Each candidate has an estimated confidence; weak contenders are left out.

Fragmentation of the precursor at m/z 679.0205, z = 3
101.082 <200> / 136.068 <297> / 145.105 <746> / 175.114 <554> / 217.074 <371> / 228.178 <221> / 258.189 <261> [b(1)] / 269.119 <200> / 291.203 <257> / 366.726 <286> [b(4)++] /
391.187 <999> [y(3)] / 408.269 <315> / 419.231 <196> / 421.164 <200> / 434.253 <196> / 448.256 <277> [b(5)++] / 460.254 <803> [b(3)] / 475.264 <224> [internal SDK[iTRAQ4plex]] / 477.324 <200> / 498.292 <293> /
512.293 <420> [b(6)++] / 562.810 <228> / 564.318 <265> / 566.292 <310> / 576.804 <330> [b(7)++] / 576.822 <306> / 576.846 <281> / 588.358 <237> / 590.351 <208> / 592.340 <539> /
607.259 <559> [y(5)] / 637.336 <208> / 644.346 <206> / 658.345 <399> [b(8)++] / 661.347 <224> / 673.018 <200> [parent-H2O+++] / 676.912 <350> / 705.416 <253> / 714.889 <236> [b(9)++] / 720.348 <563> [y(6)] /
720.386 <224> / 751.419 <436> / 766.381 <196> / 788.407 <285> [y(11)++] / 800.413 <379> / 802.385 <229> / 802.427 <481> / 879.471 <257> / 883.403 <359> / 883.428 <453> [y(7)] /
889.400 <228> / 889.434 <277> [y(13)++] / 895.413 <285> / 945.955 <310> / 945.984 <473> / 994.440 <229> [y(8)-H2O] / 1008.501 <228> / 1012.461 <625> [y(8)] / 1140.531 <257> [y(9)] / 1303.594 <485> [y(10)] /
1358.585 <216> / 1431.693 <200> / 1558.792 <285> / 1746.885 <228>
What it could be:
* [iTRAQ4plex]-LSDK[iTRAQ4plex]YQEYITDSER - very likely, 90%
Modifications: an iTRAQ 4-plex tag on the N-terminus and an iTRAQ 4-plex tag on K4
Monoisotopic mass: 2034.0149 Da
Error: +12.1 ppm
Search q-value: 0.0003
Neutral mass: 2034.040 Da
Order not shown by the fragments: S2-D3, T10-D11, S12-R14

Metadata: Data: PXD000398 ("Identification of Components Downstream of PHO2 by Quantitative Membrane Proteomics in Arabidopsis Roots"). Biological source: Arabidopsis thaliana. The digesting enzyme was trypsin. Data acquired on TripleTOF 5600.